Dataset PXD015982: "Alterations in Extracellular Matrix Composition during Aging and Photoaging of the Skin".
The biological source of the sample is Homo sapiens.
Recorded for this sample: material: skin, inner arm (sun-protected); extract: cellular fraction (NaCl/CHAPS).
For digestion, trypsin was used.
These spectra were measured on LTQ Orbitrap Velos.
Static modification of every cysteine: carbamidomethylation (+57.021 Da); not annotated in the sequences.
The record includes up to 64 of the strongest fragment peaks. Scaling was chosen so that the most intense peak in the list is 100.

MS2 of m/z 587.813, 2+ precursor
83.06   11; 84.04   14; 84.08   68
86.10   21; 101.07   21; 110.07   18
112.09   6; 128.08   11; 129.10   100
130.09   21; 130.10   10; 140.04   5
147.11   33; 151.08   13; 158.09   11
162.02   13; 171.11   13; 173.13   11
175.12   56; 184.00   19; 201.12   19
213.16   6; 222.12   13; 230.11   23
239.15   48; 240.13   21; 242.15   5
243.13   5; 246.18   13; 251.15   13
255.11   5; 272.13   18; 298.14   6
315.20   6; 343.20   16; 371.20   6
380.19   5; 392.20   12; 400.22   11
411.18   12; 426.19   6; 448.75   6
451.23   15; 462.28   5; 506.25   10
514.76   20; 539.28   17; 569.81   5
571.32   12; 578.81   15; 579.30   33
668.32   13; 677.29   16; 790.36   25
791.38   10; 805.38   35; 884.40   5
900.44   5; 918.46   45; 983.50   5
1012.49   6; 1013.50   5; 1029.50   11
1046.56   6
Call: QKLHELQEK, carrying a sodium ion in place of a proton (+21.982 Da) at an undetermined site
Certainty: fairly confident
Other possibilities: -
Protein match: Apolipoprotein A-I (APOA1, P02647); Protein positions: 156-164; Protein's organism: Homo sapiens; Precursor neutral mass: 1173.611 Da
Fragment matches:
83.06   11 n/a; 84.04   14 imm(E-H2O); 84.08   68 imm(K-NH3)
86.10   21 imm(L/I); 101.07   21 a1; 110.07   18 imm(H)
112.09   6 n/a; 128.08   11 n/a; 129.10   100 y1-H2O
130.09   21 y1-NH3; 130.10   10 n/a; 140.04   5 n/a
147.11   33 y1; 151.08   13 n/a; 158.09   11 n/a
162.02   13 n/a; 171.11   13 n/a; 173.13   11 n/a
175.12   56 n/a; 184.00   19 n/a; 201.12   19 n/a
213.16   6 n/a; 222.12   13 n/a; 230.11   23 n/a
239.15   48 b2-H2O; 240.13   21 b2-NH3; 242.15   5 n/a
243.13   5 n/a; 246.18   13 n/a; 251.15   13 n/a
255.11   5 n/a; 272.13   18 n/a; 298.14   6 y2
315.20   6 n/a; 343.20   16 n/a; 371.20   6 n/a
380.19   5 LHE internal; 392.20   12 n/a; 400.22   11 n/a
411.18   12 n/a; 426.19   6 y3; 448.75   6 n/a
451.23   15 y7-NH3^2+; 462.28   5 n/a; 506.25   10 b8-NH3^2+
514.76   20 b8^2+; 539.28   17 y4; 569.81   5 n/a
571.32   12 n/a; 578.81   15 parent-H2O^2+; 579.30   33 parent-NH3^2+
668.32   13 y5; 677.29   16 n/a; 790.36   25 n/a
791.38   10 n/a; 805.38   35 y6; 884.40   5 n/a
900.44   5 n/a; 918.46   45 y7; 983.50   5 n/a
1012.49   6 n/a; 1013.50   5 n/a; 1029.50   11 n/a
1046.56   6 y8